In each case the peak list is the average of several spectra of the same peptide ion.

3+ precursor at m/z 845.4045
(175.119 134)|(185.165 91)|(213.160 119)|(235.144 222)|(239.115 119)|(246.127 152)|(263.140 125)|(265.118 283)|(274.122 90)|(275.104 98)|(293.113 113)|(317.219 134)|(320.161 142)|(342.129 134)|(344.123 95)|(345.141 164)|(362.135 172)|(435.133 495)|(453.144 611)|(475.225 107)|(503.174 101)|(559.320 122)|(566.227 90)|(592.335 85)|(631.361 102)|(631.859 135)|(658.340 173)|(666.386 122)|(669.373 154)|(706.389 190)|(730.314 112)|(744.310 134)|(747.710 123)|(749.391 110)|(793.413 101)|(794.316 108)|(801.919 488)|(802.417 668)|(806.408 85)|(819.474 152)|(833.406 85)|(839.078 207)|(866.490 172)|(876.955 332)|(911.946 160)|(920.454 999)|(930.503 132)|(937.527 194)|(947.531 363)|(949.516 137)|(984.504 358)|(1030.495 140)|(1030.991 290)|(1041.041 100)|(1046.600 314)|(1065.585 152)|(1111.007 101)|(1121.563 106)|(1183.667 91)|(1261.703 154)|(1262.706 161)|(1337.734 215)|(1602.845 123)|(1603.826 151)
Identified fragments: 453.144 is b3, 435.133 is b3-H2O, 947.531 is y8, 1046.600 is y9, 265.118 is a2, 1337.734 is y12, 706.389 is y6, 669.373 is y12++, 819.474 is y7, 317.219 is y3, 930.503 is y8-NH3, 559.320 is y5, 293.113 is b2, 749.391 is y13++, 1121.563 is y19++, 275.104 is b2-H2O, 344.123 is internal PMN[Deamidated], 1183.667 is y10, 566.227 is b4, 592.335 is y10++
Ranked matches:
1. EYC[Carbamidomethyl]IKPMN[Deamidated]C[Carbamidomethyl]PGHVQIFNQGLK - high
Elemental formula: C111H172N30O32S3
Monoisotopic mass: 2533.1916 Da
Intensity explained: 32%
Protein: Threonine--tRNA ligase (thrS, P0A8M3)
Organism: Escherichia coli
Order taken from the database: E1-Y2, K5-N8, P10-G11, N17-Q18, G19-K21

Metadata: The sample analysed here came from Escherichia coli. The fragments were produced by HCD.